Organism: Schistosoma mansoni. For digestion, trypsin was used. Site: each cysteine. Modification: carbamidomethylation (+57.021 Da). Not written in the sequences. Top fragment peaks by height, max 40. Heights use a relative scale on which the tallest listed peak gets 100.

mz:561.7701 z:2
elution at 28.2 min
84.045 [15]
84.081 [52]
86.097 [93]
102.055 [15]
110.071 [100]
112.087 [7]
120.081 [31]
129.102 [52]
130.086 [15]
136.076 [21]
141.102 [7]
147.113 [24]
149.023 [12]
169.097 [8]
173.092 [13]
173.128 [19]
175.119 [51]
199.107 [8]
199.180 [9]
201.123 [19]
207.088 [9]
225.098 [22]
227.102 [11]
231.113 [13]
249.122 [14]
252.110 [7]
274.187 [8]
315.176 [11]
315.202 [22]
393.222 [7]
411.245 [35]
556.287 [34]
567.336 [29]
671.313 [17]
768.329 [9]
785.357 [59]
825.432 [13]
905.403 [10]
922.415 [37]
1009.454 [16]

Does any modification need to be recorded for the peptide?
None.

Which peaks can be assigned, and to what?
y1 +R (175.119) | y3 +FA (393.222) | y4 +Y (556.287) | y5 +D (671.313) | y6 +N (785.357) | y7 +H (922.415) | y8 +S (1009.454) | b2 +IS (201.123) | y6-NH3 (768.329) | a2 (173.128) | SH-H2O internal (207.088) | SH internal (225.098) | HN internal (252.110) | immonium L/I (86.097) | immonium H (110.071) | immonium R-NH3 (112.087) | immonium F (120.081) | immonium Y (136.076)

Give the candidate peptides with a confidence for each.
ISHNDYFAR (confidence 99%)

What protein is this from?
NADH dehydrogenase [ubiquinone] 1 alpha subcomplex subunit 7 (C4Q2F9), residues 53 to 61.